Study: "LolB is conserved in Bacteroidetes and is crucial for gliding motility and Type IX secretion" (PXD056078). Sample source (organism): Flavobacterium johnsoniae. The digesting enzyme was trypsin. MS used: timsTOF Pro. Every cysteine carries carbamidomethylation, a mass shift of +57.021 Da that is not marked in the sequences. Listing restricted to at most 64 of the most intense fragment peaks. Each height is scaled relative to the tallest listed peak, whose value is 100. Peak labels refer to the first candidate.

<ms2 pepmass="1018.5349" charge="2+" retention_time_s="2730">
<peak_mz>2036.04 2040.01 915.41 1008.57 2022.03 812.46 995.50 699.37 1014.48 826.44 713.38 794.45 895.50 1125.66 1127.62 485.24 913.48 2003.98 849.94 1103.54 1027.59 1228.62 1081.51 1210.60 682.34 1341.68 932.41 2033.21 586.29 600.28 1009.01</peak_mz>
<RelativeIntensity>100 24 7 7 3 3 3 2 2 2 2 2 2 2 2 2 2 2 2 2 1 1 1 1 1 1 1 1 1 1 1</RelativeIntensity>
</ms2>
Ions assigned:
1210.60 y10
485.24 b4
600.28 b5 +D
826.44 b7 +LI
1103.54 b9 +YN
2036.04 p
Sequence: HIAYDLIYNPAETQFLK (90%)
Modified residues: none
Chemical formula: C96H142N22O27
Error: +6.8 ppm
Cleavages seen: 4 of 16
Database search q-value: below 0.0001
From protein: Shikimate dehydrogenase (SAMN05444388_105337, A0A1M5PDT7)
Position in protein: 204-220
Precursor neutral mass: 2035.055 Da